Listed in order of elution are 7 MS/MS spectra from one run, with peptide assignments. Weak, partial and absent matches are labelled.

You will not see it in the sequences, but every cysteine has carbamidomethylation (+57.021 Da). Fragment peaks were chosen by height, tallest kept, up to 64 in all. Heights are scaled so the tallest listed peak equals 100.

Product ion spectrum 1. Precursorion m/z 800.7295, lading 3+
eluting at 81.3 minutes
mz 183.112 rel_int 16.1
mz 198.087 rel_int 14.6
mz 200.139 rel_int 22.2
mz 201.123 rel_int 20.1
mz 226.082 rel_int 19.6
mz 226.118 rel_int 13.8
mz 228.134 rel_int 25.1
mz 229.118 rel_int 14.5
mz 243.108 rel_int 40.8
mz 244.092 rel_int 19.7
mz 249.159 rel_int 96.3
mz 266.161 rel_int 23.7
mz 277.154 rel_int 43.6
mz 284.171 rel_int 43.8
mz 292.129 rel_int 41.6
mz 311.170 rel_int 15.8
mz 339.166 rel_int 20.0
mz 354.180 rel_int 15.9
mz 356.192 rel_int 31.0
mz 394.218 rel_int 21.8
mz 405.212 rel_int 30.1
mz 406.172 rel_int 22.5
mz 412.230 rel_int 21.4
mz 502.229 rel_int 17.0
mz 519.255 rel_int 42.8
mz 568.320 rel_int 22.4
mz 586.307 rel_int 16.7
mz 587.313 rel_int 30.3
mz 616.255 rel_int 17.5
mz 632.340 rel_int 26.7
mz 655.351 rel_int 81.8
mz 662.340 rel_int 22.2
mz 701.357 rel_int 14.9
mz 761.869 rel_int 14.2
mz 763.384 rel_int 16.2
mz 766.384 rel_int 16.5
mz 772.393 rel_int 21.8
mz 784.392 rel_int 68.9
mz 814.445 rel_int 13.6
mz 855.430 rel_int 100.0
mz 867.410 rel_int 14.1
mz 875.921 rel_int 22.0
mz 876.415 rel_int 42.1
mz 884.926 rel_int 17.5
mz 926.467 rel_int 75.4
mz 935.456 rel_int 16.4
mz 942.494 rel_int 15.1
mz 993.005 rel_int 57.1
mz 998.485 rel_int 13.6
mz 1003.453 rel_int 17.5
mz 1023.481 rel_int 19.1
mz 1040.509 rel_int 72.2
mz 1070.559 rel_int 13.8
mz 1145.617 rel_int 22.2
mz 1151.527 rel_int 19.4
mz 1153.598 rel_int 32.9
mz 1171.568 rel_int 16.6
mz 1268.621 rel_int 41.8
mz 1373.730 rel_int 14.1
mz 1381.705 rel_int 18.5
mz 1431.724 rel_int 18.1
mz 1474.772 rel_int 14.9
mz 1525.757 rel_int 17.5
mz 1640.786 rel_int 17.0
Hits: no confident match

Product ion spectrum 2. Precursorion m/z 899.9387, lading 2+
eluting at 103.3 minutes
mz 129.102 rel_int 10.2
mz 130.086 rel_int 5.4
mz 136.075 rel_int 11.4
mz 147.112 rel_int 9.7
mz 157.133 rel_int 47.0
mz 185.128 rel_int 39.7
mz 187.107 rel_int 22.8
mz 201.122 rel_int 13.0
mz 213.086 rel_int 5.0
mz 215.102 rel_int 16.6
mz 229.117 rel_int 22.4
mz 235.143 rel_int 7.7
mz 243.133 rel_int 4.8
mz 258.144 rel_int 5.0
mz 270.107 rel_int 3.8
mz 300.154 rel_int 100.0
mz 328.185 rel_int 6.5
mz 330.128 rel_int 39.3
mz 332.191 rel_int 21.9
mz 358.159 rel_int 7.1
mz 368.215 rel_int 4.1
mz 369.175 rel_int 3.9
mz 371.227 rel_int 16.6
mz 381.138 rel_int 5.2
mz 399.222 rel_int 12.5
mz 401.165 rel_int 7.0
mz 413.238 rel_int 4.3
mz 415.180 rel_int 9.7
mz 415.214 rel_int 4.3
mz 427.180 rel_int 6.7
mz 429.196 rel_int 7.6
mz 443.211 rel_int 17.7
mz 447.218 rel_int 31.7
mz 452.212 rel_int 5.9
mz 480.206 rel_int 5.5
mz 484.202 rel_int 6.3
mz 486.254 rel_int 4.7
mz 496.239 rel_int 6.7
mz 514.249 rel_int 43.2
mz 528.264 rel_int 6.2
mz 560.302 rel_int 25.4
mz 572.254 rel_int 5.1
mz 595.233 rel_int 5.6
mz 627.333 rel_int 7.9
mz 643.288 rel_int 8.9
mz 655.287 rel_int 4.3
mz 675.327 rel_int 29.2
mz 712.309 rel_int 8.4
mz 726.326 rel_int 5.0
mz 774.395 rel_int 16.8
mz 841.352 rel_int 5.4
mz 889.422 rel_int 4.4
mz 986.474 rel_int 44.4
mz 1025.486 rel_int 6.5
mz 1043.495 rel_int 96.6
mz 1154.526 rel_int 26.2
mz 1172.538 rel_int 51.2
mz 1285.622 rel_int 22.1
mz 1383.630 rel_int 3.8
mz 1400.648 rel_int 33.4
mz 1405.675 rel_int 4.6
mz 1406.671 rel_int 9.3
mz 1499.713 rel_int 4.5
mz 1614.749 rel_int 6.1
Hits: not identified

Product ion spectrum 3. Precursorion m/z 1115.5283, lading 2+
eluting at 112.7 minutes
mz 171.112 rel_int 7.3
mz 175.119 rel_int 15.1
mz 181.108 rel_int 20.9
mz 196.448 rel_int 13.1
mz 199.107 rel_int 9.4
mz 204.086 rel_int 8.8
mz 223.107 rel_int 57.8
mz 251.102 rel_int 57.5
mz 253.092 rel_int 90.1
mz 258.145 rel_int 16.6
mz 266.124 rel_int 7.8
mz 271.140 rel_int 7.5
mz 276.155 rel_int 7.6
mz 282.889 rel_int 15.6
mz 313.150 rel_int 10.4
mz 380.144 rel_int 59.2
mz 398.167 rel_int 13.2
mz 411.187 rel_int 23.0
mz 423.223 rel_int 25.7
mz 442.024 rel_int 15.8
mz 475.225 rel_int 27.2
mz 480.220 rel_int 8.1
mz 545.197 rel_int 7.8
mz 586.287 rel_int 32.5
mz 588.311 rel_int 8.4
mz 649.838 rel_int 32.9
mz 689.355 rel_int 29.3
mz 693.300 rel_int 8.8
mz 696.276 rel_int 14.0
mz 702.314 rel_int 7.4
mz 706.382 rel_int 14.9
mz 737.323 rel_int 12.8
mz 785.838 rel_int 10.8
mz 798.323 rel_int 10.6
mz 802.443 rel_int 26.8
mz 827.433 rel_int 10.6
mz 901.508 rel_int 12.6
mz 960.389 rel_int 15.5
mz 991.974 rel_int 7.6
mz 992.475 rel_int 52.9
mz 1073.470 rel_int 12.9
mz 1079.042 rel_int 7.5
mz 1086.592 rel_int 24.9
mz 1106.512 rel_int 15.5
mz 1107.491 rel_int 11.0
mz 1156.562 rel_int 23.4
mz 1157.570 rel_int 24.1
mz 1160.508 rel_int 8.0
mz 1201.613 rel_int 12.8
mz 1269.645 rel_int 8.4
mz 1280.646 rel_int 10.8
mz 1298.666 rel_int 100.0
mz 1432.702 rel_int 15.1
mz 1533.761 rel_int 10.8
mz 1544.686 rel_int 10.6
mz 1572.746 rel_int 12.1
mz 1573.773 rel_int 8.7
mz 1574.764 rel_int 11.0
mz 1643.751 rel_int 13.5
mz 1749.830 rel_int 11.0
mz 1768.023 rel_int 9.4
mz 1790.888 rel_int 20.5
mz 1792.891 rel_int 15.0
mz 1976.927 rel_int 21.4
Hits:
#1 HDPTNMTYISNQAAVYFEK selected as M+1: 90%
Molecular formula: C99H145N25O32S
Matched intensity: 33%
Peak assignments:
mz 171.112 rel_int 7.3 assignment ?
mz 175.119 rel_int 15.1 assignment ?
mz 181.108 rel_int 20.9 assignment ?
mz 196.448 rel_int 13.1 assignment ?
mz 199.107 rel_int 9.4 assignment ?
mz 204.086 rel_int 8.8 assignment ?
mz 223.107 rel_int 57.8 assignment ?
mz 251.102 rel_int 57.5 assignment ?
mz 253.092 rel_int 90.1 assignment b2
mz 258.145 rel_int 16.6 assignment y2-H2O
mz 266.124 rel_int 7.8 assignment ?
mz 271.140 rel_int 7.5 assignment internal QAA
mz 276.155 rel_int 7.6 assignment y2
mz 282.889 rel_int 15.6 assignment ?
mz 313.150 rel_int 10.4 assignment internal PTN
mz 380.144 rel_int 59.2 assignment ?
mz 398.167 rel_int 13.2 assignment ?
mz 411.187 rel_int 23.0 assignment ?
mz 423.223 rel_int 25.7 assignment y3
mz 442.024 rel_int 15.8 assignment ?
mz 475.225 rel_int 27.2 assignment ?
mz 480.220 rel_int 8.1 assignment ?
mz 545.197 rel_int 7.8 assignment ?
mz 586.287 rel_int 32.5 assignment y4
mz 588.311 rel_int 8.4 assignment ?
mz 649.838 rel_int 32.9 assignment ?
mz 689.355 rel_int 29.3 assignment ?
mz 693.300 rel_int 8.8 assignment b12-NH3^2
mz 696.276 rel_int 14.0 assignment b6
mz 702.314 rel_int 7.4 assignment ?
mz 706.382 rel_int 14.9 assignment ?
mz 737.323 rel_int 12.8 assignment b13^2
mz 785.838 rel_int 10.8 assignment ?
mz 798.323 rel_int 10.6 assignment ?
mz 802.443 rel_int 26.8 assignment ?
mz 827.433 rel_int 10.6 assignment y7
mz 901.508 rel_int 12.6 assignment ?
mz 960.389 rel_int 15.5 assignment b8
mz 991.974 rel_int 7.6 assignment ?
mz 992.475 rel_int 52.9 assignment ?
mz 1073.470 rel_int 12.9 assignment b9
mz 1079.042 rel_int 7.5 assignment ?
mz 1086.592 rel_int 24.9 assignment ?
mz 1106.512 rel_int 15.5 assignment parent-NH3^2
mz 1107.491 rel_int 11.0 assignment ?
mz 1156.562 rel_int 23.4 assignment y10
mz 1157.570 rel_int 24.1 assignment y10 13C
mz 1160.508 rel_int 8.0 assignment b10
mz 1201.613 rel_int 12.8 assignment ?
mz 1269.645 rel_int 8.4 assignment y11
mz 1280.646 rel_int 10.8 assignment ?
mz 1298.666 rel_int 100.0 assignment ?
mz 1432.702 rel_int 15.1 assignment y12
mz 1533.761 rel_int 10.8 assignment y13
mz 1544.686 rel_int 10.6 assignment b14
mz 1572.746 rel_int 12.1 assignment ?
mz 1573.773 rel_int 8.7 assignment ?
mz 1574.764 rel_int 11.0 assignment ?
mz 1643.751 rel_int 13.5 assignment b15
mz 1749.830 rel_int 11.0 assignment ?
mz 1768.023 rel_int 9.4 assignment ?
mz 1790.888 rel_int 20.5 assignment ?
mz 1792.891 rel_int 15.0 assignment ?
mz 1976.927 rel_int 21.4 assignment y17

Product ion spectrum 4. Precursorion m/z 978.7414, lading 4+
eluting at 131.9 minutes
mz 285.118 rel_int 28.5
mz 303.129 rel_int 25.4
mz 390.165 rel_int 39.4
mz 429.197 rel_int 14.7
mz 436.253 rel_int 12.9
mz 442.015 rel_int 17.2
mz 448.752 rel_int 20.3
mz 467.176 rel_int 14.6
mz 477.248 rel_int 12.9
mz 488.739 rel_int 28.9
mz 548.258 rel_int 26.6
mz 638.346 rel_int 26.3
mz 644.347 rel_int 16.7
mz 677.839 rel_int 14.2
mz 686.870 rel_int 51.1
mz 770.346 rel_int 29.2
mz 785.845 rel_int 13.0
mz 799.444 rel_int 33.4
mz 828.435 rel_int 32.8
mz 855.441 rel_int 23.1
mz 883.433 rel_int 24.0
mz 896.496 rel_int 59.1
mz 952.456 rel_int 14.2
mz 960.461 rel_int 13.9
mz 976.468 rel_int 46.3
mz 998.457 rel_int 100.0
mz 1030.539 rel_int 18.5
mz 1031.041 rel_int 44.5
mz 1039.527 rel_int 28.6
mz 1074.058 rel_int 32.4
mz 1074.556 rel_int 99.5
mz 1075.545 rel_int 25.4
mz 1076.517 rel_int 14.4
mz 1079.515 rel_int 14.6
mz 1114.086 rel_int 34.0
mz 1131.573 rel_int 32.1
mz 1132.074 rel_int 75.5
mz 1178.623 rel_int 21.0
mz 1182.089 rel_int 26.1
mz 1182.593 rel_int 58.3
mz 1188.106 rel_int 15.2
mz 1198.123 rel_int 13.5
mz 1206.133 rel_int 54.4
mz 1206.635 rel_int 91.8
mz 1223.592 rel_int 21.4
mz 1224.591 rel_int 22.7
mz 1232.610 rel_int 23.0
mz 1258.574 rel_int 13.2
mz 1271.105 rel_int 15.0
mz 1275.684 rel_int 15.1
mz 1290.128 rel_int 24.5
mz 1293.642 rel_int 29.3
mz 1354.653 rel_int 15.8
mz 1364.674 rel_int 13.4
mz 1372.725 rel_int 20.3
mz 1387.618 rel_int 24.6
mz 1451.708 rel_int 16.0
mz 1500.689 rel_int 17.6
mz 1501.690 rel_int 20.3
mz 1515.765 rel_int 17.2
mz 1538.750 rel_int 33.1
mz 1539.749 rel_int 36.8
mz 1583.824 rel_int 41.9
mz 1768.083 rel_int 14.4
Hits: not identified

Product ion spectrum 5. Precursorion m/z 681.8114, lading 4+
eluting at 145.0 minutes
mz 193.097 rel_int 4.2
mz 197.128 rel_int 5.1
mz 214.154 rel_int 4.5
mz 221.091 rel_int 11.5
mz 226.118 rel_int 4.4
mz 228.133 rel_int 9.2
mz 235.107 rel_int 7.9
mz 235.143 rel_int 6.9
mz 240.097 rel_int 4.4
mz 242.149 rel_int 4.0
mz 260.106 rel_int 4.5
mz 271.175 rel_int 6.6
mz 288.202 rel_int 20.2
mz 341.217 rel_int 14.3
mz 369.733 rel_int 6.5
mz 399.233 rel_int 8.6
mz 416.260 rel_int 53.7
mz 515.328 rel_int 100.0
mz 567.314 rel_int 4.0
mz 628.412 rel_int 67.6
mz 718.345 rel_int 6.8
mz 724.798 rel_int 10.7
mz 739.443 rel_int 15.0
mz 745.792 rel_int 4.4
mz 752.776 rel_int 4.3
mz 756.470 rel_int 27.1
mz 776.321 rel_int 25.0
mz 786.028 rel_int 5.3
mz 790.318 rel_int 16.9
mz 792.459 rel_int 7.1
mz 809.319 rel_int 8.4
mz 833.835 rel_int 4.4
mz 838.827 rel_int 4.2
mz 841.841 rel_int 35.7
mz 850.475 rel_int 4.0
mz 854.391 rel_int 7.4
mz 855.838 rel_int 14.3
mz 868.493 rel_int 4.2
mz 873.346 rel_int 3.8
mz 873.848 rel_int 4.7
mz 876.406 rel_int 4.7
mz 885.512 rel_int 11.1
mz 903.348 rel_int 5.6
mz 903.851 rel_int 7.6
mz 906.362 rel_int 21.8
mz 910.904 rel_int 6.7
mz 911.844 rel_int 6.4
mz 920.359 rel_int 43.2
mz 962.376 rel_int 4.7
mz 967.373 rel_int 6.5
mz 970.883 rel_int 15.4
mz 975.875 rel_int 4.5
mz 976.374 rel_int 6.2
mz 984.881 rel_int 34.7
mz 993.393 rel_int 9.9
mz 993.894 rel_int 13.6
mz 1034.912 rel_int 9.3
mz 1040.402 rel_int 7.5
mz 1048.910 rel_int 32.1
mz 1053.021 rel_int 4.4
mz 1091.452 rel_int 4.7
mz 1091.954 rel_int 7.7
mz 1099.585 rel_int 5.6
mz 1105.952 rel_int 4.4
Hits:
#1 MRGEQTENGDNSTNSSEMLINQLR: 55%
#2 none of these: 45%
Peak assignments:
mz 193.097 rel_int 4.2 assignment ?
mz 197.128 rel_int 5.1 assignment ?
mz 214.154 rel_int 4.5 assignment ?
mz 221.091 rel_int 11.5 assignment ?
mz 226.118 rel_int 4.4 assignment ?
mz 228.133 rel_int 9.2 assignment ?
mz 235.107 rel_int 7.9 assignment ?
mz 235.143 rel_int 6.9 assignment ?
mz 240.097 rel_int 4.4 assignment ?
mz 242.149 rel_int 4.0 assignment ?
mz 260.106 rel_int 4.5 assignment ?
mz 271.175 rel_int 6.6 assignment y2-NH3
mz 288.202 rel_int 20.2 assignment y2
mz 341.217 rel_int 14.3 assignment internal LIN
mz 369.733 rel_int 6.5 assignment ?
mz 399.233 rel_int 8.6 assignment y3-NH3
mz 416.260 rel_int 53.7 assignment y3
mz 515.328 rel_int 100.0 assignment ?
mz 567.314 rel_int 4.0 assignment ?
mz 628.412 rel_int 67.6 assignment ?
mz 718.345 rel_int 6.8 assignment ?
mz 724.798 rel_int 10.7 assignment ?
mz 739.443 rel_int 15.0 assignment y6-NH3
mz 745.792 rel_int 4.4 assignment ?
mz 752.776 rel_int 4.3 assignment ?
mz 756.470 rel_int 27.1 assignment y6
mz 776.321 rel_int 25.0 assignment ?
mz 786.028 rel_int 5.3 assignment ?
mz 790.318 rel_int 16.9 assignment ?
mz 792.459 rel_int 7.1 assignment ?
mz 809.319 rel_int 8.4 assignment ?
mz 833.835 rel_int 4.4 assignment ?
mz 838.827 rel_int 4.2 assignment ?
mz 841.841 rel_int 35.7 assignment ?
mz 850.475 rel_int 4.0 assignment ?
mz 854.391 rel_int 7.4 assignment ?
mz 855.838 rel_int 14.3 assignment ?
mz 868.493 rel_int 4.2 assignment ?
mz 873.346 rel_int 3.8 assignment ?
mz 873.848 rel_int 4.7 assignment ?
mz 876.406 rel_int 4.7 assignment ?
mz 885.512 rel_int 11.1 assignment ?
mz 903.348 rel_int 5.6 assignment ?
mz 903.851 rel_int 7.6 assignment ?
mz 906.362 rel_int 21.8 assignment ?
mz 910.904 rel_int 6.7 assignment ?
mz 911.844 rel_int 6.4 assignment ?
mz 920.359 rel_int 43.2 assignment ?
mz 962.376 rel_int 4.7 assignment ?
mz 967.373 rel_int 6.5 assignment ?
mz 970.883 rel_int 15.4 assignment ?
mz 975.875 rel_int 4.5 assignment b18-H2O^2
mz 976.374 rel_int 6.2 assignment b18-NH3^2
mz 984.881 rel_int 34.7 assignment b18^2
mz 993.393 rel_int 9.9 assignment ?
mz 993.894 rel_int 13.6 assignment ?
mz 1034.912 rel_int 9.3 assignment ?
mz 1040.402 rel_int 7.5 assignment ?
mz 1048.910 rel_int 32.1 assignment ?
mz 1053.021 rel_int 4.4 assignment ?
mz 1091.452 rel_int 4.7 assignment ?
mz 1091.954 rel_int 7.7 assignment ?
mz 1099.585 rel_int 5.6 assignment ?
mz 1105.952 rel_int 4.4 assignment ?

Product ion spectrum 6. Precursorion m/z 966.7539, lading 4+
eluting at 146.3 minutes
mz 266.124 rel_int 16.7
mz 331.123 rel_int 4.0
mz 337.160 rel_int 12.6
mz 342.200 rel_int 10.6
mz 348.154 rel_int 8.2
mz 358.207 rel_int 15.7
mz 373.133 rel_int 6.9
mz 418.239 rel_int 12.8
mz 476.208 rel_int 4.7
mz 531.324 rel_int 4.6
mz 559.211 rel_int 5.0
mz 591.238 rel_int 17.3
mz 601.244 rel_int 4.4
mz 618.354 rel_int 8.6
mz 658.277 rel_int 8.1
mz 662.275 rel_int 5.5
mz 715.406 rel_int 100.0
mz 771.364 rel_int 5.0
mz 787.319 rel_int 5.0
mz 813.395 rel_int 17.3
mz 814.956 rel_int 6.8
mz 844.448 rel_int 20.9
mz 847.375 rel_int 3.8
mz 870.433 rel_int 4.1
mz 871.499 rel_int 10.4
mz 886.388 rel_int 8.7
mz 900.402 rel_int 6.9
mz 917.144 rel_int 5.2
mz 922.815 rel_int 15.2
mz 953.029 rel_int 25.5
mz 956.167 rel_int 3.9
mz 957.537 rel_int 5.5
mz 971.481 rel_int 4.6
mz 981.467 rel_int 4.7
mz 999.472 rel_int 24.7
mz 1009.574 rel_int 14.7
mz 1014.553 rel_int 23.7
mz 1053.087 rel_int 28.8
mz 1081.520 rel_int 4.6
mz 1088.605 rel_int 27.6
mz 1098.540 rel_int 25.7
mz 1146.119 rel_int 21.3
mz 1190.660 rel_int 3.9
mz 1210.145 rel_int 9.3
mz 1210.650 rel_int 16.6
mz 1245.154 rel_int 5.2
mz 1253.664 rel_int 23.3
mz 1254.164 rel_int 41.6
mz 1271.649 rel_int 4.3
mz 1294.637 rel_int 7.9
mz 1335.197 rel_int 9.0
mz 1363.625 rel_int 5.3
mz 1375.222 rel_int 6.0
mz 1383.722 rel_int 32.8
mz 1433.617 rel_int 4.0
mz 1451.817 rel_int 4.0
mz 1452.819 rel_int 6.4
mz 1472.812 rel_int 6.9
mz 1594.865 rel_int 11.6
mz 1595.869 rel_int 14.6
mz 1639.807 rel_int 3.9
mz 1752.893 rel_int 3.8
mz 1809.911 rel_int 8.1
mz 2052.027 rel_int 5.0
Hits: no reliable match

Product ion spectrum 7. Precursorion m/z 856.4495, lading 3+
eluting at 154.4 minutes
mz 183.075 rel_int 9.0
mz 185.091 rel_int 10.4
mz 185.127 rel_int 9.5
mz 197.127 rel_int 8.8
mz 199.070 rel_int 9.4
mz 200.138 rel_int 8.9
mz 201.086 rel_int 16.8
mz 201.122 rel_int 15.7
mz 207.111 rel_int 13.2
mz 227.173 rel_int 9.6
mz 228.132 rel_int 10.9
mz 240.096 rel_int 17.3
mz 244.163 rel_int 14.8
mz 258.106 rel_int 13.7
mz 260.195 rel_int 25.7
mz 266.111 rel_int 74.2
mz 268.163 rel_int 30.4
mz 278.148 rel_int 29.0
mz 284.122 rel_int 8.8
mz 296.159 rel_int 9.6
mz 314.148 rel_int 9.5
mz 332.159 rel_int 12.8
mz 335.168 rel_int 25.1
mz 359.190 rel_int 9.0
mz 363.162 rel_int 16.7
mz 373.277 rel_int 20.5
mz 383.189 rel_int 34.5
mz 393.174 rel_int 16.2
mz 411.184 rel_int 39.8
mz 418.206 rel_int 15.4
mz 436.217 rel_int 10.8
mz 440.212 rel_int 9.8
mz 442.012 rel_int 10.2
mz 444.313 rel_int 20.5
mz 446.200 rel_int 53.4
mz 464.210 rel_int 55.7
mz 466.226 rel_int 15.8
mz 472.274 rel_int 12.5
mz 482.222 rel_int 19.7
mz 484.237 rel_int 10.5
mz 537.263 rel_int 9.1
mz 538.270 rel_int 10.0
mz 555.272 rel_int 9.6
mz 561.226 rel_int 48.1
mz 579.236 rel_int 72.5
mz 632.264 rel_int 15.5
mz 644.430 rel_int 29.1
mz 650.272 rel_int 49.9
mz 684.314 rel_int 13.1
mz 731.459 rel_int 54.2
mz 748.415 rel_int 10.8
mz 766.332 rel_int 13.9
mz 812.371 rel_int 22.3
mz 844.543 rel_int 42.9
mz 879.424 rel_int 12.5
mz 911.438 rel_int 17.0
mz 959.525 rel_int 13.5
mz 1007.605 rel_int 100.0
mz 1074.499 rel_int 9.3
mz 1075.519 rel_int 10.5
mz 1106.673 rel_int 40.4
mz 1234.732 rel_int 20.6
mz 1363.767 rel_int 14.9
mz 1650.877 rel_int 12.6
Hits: unknown

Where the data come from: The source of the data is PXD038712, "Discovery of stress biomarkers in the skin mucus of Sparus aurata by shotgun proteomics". Taxonomy: Sparus aurata. Recorded for this sample: material: skin mucus; treatment: hypoxia. Digestion protease: trypsin. For these measurements the instrument was Q Exactive.